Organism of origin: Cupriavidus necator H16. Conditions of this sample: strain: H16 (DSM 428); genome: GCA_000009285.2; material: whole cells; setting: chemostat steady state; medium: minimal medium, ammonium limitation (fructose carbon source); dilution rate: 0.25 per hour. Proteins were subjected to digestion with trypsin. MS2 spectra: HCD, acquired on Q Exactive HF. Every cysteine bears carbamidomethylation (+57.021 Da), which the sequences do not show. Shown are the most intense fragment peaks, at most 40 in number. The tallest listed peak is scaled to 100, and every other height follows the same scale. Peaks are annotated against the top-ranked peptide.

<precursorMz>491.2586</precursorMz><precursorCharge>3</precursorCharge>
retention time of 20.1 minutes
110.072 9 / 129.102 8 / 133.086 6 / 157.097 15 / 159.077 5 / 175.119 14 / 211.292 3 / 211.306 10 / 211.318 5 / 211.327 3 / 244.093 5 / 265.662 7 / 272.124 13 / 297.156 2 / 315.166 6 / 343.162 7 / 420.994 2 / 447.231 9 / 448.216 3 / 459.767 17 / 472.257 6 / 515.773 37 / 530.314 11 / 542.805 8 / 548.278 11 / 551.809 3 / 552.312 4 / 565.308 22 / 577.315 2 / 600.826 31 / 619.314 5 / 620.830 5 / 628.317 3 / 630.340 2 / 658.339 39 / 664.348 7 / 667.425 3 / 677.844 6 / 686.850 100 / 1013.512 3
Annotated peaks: {"175.119": "y1 +R", "530.314": "y4 +AQR", "265.662": "y4++", "472.257": "y8++", "515.773": "y9++ +S", "565.308": "y10++ +V", "600.826": "y11++ +A", "658.339": "y12++ +D", "686.850": "y13++ +G", "157.097": "b2 +VG", "272.124": "b3 +D", "343.162": "b4 +A", "628.317": "y5-NH3", "1013.512": "y9-NH3", "677.844": "y13-H2O++", "129.102": "a2", "315.166": "a4", "159.077": "int SA", "244.093": "int GDA"}
Proposed sequence: VGDAVSAQVDAQRR (prob. 0.99)
Monoisotopic mass: 1470.7539 Da | Error: +0.0 ppm | Cleavages seen: 8 of 13 | Protein match: Alanine--tRNA ligase (alaS, Q0K823) | Species: Cupriavidus necator | Precursor neutral mass: 1470.754 Da | Residues whose order the peaks leave open: A7-D10, A11-R13